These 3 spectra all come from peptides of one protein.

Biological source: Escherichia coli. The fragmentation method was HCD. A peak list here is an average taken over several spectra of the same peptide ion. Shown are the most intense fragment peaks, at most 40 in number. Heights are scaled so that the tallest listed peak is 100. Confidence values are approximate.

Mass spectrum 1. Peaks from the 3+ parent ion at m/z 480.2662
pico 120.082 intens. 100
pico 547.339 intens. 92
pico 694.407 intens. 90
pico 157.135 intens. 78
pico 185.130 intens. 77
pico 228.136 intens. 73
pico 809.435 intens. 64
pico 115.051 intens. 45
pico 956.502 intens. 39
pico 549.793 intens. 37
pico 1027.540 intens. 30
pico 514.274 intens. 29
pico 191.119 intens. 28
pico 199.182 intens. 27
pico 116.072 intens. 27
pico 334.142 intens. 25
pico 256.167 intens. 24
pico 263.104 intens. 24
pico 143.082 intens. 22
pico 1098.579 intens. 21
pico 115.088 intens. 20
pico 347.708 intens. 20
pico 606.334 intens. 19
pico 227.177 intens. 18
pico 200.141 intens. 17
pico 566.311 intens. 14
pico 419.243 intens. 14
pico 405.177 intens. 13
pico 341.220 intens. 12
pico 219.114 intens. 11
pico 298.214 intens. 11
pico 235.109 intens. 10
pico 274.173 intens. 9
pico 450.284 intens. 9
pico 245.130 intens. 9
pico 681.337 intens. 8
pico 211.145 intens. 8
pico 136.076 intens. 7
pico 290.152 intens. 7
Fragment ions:
450.28: y3 +FRK
547.34: y4 +P
274.17: y4^2
694.41: y5 +F
347.71: y5^2
809.44: y6 +D
956.50: y7 +F
1027.54: y8 +A
514.27: y8^2
1098.58: y9 +A
549.79: y9^2
606.33: y10^2 +L
115.05: b1 +[Carbamyl]-A
228.14: b2 +L
341.22: b3 +L
200.14: a2
115.09: int(AA-28)
143.08: int(AA)
157.14: int(LA-28)
185.13: int(LA)
191.12: int(AF-28)
199.18: int(LL-28)
219.11: int(AF)
227.18: int(LL)
235.11: int(FD-28)
245.13: int(FP)
256.17: int(LAA)
263.10: int(FD)
290.15: int(AAF)
298.21: int(LLA)
334.14: int(AFD)
405.18: int(AAFD)
120.08: imm. F
Proposed sequence: [Carbamyl]-ALLAAFDFPFRK, 0.99

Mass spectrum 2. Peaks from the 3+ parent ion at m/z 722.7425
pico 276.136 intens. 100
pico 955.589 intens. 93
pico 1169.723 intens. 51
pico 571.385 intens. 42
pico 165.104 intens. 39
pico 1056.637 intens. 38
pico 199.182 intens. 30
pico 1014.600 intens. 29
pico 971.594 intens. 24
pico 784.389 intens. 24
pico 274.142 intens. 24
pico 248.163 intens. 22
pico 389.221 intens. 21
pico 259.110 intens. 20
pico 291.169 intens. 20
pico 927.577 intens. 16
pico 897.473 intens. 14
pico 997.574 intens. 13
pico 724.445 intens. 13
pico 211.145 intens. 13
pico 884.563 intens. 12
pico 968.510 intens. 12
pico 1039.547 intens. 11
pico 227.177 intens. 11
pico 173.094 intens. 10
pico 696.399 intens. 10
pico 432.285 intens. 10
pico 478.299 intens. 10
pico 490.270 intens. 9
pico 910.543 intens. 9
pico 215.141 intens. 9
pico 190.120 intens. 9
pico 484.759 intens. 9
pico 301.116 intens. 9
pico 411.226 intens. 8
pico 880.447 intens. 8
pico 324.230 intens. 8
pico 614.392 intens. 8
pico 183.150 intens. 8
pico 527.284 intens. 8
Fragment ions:
248.16: y2 +TK
571.39: y5 +PLI
884.56: y8 +GQK
1014.60: y9 +S[Carbamyl]
227.18: b2 +LL
527.28: b5 +DNA
784.39: b8 +AAD
897.47: b9 +L
968.51: b10 +A
1039.55: b11 +A
997.57: y9-17
880.45: b9-17
199.18: a2
301.12: int(DNA)
324.23: int(PLI)
Proposed sequence: LLDNAAADLAAIS[Carbamyl]GQKPLITK, 0.99

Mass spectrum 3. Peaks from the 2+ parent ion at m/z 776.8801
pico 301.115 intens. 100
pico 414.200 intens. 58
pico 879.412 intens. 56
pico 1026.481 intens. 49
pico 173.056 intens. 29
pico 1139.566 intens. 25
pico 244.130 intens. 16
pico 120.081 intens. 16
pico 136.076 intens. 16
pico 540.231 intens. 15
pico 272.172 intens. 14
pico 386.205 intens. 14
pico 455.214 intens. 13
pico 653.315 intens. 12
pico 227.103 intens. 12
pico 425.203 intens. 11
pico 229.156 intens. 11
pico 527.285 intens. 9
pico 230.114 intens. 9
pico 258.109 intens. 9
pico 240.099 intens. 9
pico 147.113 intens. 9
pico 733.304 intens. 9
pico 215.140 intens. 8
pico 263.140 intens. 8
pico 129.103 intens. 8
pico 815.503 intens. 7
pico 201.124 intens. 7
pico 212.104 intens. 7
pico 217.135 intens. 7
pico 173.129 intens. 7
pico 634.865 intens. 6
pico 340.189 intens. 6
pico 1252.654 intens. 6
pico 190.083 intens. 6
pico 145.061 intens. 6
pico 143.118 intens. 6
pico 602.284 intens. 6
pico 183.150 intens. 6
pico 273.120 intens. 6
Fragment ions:
147.11: y1 +K
425.20: y3 +YD
540.23: y4 +D
653.32: y5 +I
879.41: y7 +PE
1026.48: y8 +F
1139.57: y9 +I
1252.65: y10 +I
173.06: b1 +[Carbamyl]-E
301.12: b2 +Q
414.20: b3 +I
527.29: b4 +I
129.10: y1-18
244.13: y2-18
145.06: a1
273.12: a2
386.21: a3
227.10: int(PE)
340.19: int(PEI)
455.21: int(PEID)
733.30: int(PEIDYD)
120.08: imm. F
136.08: imm. Y
Proposed sequence: [Carbamyl]-EQIIFPEIDYDK, 0.99

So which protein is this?
Large ribosomal subunit protein uL5 (rplE, P62399).

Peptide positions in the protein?
LLDNAAADLAAISGQKPLITK (49-69), EQIIFPEIDYDK (134-145), ALLAAFDFPFRK (168-179).

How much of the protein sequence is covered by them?
Covered: 45 of 179 residues = 25%.